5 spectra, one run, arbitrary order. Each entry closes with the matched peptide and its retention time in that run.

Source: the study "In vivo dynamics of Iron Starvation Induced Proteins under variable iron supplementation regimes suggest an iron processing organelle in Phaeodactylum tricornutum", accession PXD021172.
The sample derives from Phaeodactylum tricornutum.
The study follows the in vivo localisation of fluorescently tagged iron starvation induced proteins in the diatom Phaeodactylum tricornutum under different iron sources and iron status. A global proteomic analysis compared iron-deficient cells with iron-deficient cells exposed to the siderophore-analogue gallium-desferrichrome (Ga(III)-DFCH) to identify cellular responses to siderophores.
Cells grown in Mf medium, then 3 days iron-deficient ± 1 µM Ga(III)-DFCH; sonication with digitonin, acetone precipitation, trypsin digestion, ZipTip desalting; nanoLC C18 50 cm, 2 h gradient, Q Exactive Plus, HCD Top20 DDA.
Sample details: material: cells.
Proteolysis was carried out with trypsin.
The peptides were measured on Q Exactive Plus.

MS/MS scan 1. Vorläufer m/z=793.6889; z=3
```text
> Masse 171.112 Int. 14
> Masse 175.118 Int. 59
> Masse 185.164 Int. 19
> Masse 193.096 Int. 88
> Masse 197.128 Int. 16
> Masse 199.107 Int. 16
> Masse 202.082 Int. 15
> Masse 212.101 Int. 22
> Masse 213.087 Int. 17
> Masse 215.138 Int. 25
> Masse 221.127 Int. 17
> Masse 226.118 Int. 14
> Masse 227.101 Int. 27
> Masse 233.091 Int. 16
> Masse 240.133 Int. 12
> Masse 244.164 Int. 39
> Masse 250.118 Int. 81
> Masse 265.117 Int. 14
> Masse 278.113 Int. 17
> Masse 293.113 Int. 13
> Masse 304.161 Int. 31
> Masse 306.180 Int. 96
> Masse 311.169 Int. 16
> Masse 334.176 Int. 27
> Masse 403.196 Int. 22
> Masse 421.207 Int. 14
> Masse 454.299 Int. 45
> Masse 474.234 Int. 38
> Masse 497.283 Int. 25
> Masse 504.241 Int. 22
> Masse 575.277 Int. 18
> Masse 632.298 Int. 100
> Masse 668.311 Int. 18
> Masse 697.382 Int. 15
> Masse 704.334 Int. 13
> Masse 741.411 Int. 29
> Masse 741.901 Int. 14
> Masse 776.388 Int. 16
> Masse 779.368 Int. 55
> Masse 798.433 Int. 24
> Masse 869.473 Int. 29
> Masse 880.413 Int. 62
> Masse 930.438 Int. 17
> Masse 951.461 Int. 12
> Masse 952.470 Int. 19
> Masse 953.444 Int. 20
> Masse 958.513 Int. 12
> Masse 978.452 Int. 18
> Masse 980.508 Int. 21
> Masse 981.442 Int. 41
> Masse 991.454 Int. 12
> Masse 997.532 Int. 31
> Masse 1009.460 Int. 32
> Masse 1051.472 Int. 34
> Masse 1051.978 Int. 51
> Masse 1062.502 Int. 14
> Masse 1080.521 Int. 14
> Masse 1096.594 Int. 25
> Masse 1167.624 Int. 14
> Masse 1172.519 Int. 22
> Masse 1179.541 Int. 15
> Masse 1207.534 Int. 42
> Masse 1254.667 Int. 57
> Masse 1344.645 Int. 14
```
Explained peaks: y_1 (175.118), y_2 (304.161), y_4 (504.241), y_5 (575.277), y_6 (632.298), y_7 (779.368), y_8 (880.413), y_9 (1009.460), y_10 (1172.519), y_18 2+ (1051.472), b_2 (278.113), b_5 (668.311), b_8 (981.442), b_10 (1207.534), y_9-H2O (991.454), a_2 (250.118), a_8 (953.444), a_10 (1179.541), y_18 2+ isotope (1051.978)
First choice: NYFSRPSEPEYETFGAAEER
Confidence: very strong
Recorded at 43.8 min

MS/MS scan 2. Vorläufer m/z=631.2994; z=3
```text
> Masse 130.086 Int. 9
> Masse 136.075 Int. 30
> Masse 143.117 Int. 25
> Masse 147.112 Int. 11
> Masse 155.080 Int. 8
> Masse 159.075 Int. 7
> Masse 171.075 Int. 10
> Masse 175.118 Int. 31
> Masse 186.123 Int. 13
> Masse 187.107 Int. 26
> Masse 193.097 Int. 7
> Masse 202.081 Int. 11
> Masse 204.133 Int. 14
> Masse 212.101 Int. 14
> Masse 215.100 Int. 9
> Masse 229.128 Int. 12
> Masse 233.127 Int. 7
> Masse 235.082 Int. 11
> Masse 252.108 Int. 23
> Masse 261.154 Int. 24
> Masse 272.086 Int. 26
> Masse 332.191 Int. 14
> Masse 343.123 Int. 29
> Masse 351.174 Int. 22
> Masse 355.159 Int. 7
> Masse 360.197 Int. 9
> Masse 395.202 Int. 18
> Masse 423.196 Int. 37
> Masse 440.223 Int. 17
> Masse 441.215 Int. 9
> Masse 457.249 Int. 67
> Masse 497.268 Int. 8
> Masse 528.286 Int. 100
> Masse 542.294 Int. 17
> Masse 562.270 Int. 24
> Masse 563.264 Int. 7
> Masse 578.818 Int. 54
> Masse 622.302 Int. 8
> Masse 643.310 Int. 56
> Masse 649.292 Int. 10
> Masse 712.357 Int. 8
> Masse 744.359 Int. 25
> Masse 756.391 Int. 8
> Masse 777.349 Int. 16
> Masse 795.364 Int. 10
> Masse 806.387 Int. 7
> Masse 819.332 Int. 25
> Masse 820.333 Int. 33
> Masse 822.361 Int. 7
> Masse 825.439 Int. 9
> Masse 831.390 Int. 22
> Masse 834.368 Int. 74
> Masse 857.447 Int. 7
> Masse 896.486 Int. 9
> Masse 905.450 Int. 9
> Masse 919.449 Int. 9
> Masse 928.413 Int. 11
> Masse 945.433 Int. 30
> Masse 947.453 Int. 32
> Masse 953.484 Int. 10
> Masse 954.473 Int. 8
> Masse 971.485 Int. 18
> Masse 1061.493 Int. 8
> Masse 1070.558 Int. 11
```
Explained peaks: y_1 (175.118), y_3 (360.197), y_4 (457.249), y_4 2+ (229.128), y_5 (528.286), y_6 (643.310), y_7 (744.359), y_8 (831.390), y_9 (945.433), y_12 2+ (622.302), b_2 (215.100), b_4 (423.196), b_4 2+ (212.101), b_6 (649.292), b_7 (777.349), b_8 (834.368), b_9 (947.453), b_10 (1061.493), y_4-NH3 (440.223), y_9-NH3 (928.413), y_15-NH3 2+ (795.364), a_2 (187.107), a_4 (395.202), internal NS (202.081), internal PEQ (355.159)
First choice: DVAHPEQGINSTDAPNAR
Confidence: very strong
Recorded at 23.9 min

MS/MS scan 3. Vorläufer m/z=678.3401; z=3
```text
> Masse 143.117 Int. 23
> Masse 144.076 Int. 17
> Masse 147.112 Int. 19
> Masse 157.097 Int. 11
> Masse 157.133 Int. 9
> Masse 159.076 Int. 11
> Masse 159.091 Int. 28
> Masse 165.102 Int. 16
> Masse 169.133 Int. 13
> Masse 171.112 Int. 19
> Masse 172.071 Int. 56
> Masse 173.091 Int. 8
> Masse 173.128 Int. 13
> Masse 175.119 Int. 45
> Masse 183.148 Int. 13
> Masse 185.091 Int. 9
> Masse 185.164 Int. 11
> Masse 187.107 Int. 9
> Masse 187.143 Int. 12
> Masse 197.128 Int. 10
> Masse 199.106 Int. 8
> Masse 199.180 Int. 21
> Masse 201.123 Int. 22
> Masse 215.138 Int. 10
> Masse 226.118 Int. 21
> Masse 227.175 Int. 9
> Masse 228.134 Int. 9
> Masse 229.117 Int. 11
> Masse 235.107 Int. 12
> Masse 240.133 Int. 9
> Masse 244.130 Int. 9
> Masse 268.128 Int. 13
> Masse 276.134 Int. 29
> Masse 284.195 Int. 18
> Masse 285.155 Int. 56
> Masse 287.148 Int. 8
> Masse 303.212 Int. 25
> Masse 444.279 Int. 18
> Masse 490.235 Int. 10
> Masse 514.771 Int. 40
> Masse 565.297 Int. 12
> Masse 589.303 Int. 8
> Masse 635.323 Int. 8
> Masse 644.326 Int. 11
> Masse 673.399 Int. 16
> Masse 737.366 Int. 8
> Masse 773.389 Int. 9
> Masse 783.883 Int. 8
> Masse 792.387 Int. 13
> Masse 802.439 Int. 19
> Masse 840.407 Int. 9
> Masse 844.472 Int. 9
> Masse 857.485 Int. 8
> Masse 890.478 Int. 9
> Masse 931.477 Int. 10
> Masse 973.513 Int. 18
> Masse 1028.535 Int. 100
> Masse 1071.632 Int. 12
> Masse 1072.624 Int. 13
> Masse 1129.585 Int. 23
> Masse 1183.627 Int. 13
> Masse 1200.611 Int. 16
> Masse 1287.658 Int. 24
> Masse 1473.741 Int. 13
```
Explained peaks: y_1 (175.119), y_2 (303.212), y_5 (673.399), y_6 (802.439), y_7 (931.477), y_8 (1028.535), y_8 2+ (514.771), y_9 (1129.585), y_9 2+ (565.297), y_10 (1200.611), y_11 (1287.658), y_11 2+ (644.326), y_12 (1473.741), y_12 2+ (737.366), b_2 (172.071), b_3 (285.155), y_11-H2O 2+ (635.323), y_13-H2O 2+ (792.387), b_3-NH3 (268.128), a_2 (144.076), internal GL-CO (143.117), internal SA (159.076), internal GL (171.112), internal AT (173.091), internal TP (199.106), internal FQ (276.134), immonium W (159.091)
First choice: NGLFQWSATPEEQLEKR
Confidence: very strong
Recorded at 52.9 min

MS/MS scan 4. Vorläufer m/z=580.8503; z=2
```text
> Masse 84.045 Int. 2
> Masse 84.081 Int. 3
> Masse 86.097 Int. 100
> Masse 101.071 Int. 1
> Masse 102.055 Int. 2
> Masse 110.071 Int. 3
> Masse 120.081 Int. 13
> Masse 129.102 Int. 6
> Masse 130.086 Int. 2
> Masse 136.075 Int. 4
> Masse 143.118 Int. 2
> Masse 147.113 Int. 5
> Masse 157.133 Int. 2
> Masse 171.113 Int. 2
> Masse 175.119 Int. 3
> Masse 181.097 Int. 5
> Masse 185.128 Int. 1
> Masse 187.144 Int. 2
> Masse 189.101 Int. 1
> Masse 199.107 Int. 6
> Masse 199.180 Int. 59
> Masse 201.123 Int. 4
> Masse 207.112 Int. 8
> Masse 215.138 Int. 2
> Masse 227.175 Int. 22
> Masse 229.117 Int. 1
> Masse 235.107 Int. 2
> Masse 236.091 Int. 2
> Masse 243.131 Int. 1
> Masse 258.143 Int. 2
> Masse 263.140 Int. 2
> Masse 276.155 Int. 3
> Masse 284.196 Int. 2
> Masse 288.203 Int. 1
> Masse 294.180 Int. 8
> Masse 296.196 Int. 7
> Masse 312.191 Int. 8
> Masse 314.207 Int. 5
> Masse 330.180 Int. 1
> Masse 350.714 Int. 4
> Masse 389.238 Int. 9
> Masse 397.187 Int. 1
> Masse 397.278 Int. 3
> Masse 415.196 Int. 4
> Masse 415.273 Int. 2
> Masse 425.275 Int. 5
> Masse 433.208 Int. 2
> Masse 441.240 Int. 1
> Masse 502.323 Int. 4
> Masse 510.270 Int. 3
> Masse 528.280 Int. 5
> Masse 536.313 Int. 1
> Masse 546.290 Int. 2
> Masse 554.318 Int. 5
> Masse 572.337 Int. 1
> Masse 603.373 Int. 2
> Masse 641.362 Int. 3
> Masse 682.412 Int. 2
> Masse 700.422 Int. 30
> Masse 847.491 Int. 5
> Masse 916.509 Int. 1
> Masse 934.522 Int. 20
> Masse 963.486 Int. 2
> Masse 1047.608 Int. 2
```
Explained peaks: y_1 (147.113), y_2 (276.155), y_3 (389.238), y_4 (502.323), y_5 (603.373), y_6 (700.422), y_6 2+ (350.714), y_7 (847.491), y_8 (934.522), y_9 (1047.608), b_2 (227.175), b_3 (314.207), y_1-H2O (129.102), y_1-NH3 (130.086), y_2-H2O (258.143), y_6-H2O (682.412), y_8-H2O (916.509), b_3-H2O (296.196), b_6-H2O (641.362), a_2 (199.180), prec-NH3 2+ (572.337), internal PT-CO (171.113), internal PT-H2O (181.097), internal TI-CO (187.144), internal PT (199.107), internal LS (201.123), internal SF-CO (207.112), internal TI (215.138), internal SF (235.107), internal LE (243.131), internal PTI-H2O (294.180), internal PTI (312.191), internal PTIL (425.275), internal SFPT (433.208), internal PTILE (554.318), immonium E-H2O (84.045), immonium K-NH3 (84.081), immonium L/I (86.097), immonium E (102.055), immonium F (120.081)
First choice: LLSFPTILEK
Confidence: very strong
Recorded at 64.0 min

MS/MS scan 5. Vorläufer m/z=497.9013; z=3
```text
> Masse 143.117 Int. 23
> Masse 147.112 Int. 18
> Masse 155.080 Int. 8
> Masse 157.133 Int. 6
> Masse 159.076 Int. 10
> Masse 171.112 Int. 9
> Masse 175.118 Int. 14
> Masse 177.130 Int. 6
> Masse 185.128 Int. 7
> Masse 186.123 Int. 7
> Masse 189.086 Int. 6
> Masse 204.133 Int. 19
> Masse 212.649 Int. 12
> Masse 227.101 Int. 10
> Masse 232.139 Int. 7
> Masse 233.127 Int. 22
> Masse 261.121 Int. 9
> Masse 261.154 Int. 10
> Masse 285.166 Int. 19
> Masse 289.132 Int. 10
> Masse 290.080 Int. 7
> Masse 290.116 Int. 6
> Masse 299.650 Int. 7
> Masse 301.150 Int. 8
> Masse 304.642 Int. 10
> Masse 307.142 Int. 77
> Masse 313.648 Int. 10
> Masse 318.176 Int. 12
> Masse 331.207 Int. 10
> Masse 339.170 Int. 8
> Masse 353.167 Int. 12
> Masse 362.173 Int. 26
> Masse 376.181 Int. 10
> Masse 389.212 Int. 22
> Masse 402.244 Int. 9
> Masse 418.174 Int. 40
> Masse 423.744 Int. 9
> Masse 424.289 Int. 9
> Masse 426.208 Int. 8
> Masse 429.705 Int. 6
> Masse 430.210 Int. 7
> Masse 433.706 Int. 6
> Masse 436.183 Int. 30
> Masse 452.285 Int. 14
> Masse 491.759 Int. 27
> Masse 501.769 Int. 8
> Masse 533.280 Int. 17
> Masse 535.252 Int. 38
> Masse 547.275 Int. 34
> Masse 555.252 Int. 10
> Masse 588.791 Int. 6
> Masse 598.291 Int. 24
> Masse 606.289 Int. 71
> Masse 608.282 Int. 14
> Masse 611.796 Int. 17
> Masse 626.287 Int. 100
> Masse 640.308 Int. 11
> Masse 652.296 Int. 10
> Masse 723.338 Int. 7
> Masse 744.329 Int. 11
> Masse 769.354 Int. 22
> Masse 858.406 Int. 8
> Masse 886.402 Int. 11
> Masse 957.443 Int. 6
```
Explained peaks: y_1 (147.112), y_2 (307.142), y_3 (436.183), y_4 (535.252), y_5 (606.289), y_6 (769.354), y_7 2+ (433.706), b_3 (285.166), b_6 (626.287), b_6 2+ (313.648), b_7 (723.338), b_7 2+ (362.173), b_8 (886.402), b_9 (957.443), y_2-H2O (289.132), y_2-NH3 (290.116), y_3-H2O (418.174), b_6-H2O (608.282), b_6-H2O 2+ (304.642), b_7-H2O 2+ (353.167), a_6 (598.291), a_8 (858.406), internal AV-CO (143.117), internal AV (171.112), internal EP (227.101), internal PY-CO (233.127), internal PY (261.121), internal EC(+57.02) (290.080), internal GRPD (426.208)
First choice: AGRPDEPYAVEC(+57.02)K
Confidence: very strong
Recorded at 19.0 min